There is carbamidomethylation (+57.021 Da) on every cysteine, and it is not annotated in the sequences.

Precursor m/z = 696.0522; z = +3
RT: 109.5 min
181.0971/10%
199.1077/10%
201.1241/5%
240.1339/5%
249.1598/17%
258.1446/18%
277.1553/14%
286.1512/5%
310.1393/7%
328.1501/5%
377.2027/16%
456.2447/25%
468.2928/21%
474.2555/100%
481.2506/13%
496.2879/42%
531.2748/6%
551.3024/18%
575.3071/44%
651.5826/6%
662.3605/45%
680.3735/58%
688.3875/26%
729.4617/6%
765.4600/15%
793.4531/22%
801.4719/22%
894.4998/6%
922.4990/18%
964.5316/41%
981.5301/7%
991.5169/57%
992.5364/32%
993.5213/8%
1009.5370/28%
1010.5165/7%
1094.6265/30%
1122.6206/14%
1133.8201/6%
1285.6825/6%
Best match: REPLPSLESIYLITPTEK
Probability: 99%
Elemental formula: C95H156N22O30
Theoretical neutral mass: 2085.1358 Da
Error: -0.5 ppm
Cleavages seen: 12 of 17
Precursor neutral mass: 2085.135 Da
Fragment assignments:
m/z 377.2027: y3
m/z 474.2555: y4
m/z 575.3071: y5
m/z 688.3875: y6
m/z 801.4719: y7
m/z 964.5316: y8
m/z 286.1512: b2
m/z 496.2879: b4
m/z 680.3735: b6
m/z 793.4531: b7
m/z 922.4990: b8
m/z 1009.5370: b9
m/z 1122.6206: b10
m/z 1285.6825: b11
m/z 258.1446: y2-H2O
m/z 456.2447: y4-H2O
m/z 240.1339: b4-NH3(2+)
m/z 662.3605: b6-H2O
m/z 991.5169: b9-H2O
m/z 468.2928: a4
m/z 765.4600: a7
m/z 894.4998: a8
m/z 981.5301: a9
m/z 1094.6265: a10
m/z 181.0971: internal-TP-H2O
m/z 199.1077: internal-TP
m/z 201.1241: internal-SL
m/z 249.1598: internal-IY-CO
m/z 277.1553: internal-IY
m/z 310.1393: internal-PTE-H2O
m/z 328.1501: internal-PTE

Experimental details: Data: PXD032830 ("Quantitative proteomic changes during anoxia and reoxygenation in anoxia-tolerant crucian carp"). Recorded for this sample: organism: Carassius carassius. The peptides result from digestion with trypsin. Mass spectrometer: Q Exactive.